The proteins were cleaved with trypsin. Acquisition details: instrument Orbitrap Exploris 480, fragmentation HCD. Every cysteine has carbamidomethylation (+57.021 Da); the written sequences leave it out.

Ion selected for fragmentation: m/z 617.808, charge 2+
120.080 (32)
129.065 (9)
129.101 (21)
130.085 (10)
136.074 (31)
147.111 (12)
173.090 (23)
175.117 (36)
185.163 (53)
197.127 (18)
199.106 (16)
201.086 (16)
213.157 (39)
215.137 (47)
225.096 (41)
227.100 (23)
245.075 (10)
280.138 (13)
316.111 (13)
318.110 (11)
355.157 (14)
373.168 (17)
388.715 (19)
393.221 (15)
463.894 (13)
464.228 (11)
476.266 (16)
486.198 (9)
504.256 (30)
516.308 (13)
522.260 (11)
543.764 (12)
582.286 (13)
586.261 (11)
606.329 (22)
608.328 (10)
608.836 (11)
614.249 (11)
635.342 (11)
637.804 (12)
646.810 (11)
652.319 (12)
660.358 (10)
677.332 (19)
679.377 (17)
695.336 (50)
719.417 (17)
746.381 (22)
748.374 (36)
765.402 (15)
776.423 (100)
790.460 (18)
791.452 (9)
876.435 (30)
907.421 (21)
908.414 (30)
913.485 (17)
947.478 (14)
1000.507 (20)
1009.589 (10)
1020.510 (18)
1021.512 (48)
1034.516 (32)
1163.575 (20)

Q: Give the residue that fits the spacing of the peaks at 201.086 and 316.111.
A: It works out to 115.025, which fits aspartate (D) (residue mass 115.027).

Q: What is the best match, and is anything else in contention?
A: {"AEDEAINVFAR": 0.99}

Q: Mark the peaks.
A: {"175.117": "y1", "393.221": "y3", "606.329": "y5", "719.417": "y6", "790.460": "y7", "1034.516": "y9", "1163.575": "y10", "582.286": "y10++", "201.086": "b2", "316.111": "b3", "173.090": "a2", "120.080": "imm F"}
Apparently also in the isolation window: EIAAHLMQANPEYSHPYLVER, 4+, precursor 617.81. Ions: y4 516.308, b5 522.260, b6 635.342, y5 679.377, y6 776.423, y7 913.485, y8 1000.507